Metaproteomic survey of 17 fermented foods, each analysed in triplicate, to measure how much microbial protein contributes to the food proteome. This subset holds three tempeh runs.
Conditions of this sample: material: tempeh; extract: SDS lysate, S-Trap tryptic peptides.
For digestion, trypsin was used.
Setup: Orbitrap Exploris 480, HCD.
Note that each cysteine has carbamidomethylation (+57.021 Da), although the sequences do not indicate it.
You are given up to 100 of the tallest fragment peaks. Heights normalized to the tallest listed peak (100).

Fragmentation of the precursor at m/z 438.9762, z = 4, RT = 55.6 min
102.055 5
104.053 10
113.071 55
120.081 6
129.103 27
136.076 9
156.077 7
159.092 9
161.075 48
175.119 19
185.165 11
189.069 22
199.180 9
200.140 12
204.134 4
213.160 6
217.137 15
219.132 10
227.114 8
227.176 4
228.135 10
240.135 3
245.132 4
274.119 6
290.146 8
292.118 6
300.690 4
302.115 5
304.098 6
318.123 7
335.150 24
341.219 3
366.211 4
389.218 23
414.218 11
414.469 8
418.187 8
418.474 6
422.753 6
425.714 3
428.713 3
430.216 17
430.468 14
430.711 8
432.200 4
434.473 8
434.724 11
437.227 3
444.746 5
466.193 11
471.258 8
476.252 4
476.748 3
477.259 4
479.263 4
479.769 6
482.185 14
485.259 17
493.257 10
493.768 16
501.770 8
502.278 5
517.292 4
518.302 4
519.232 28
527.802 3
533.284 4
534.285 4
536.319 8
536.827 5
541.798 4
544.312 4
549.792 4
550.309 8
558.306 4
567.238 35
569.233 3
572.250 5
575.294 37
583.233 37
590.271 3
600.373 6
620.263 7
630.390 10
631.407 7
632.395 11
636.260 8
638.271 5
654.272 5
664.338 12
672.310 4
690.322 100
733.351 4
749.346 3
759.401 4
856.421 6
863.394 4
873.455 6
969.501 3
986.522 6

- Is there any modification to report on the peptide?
  Yes. Present: oxidation on M12.

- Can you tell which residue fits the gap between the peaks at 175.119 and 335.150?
  They sit 160.031 apart, and that matches cysteine (C) with carbamidomethylation (residue mass 160.031).

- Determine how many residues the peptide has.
  The peptide has 14 residues.

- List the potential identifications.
  - KMEKELINLATM(ox)CR - almost certain, 98%

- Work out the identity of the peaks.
  immonium E 102.055
immonium M 104.053
y1 175.119
y4^2 292.118
y2-NH3 318.123
y2 335.150
internal LIN 341.219
y3-CH4SO 418.187
y7-H2O^2 432.200
precursor-H2O^4 434.473
precursor-NH3^4 434.724
y3 482.185
b8-NH3^2 485.259
b8^2 493.768
y4-CH4SO 519.232
b9-NH3^2 541.798
b9^2 550.309
y4 583.233
y5-CH4SO 590.271
y5-H2O 636.260
y5 654.272
y6-H2O 749.346
b6 759.401
y7-H2O 863.394
b8-NH3 969.501
b8 986.522

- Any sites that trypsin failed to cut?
  2 left uncut: after K1 and K4.